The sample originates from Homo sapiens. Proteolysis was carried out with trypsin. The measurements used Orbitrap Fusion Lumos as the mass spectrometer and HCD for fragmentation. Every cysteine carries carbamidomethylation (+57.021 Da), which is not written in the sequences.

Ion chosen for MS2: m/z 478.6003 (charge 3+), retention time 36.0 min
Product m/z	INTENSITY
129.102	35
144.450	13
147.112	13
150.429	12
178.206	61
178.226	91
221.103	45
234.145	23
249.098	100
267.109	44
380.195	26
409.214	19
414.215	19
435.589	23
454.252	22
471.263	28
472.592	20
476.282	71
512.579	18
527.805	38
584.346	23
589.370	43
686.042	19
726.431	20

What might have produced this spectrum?
EHLLTNHLK(gg)SK
Est. probability: 0.99

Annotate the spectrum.
147.112 y1; 234.145 y2; 476.282 y3; 589.370 y4; 726.431 y5; 471.263 y7 2+; 527.805 y8 2+; 584.346 y9 2+; 435.589 y10 3+; 267.109 b2; 380.195 b3; 129.102 y1-H2O; 249.098 b2-H2O; 414.215 b7-H2O 2+; 472.592 p-H2O 3+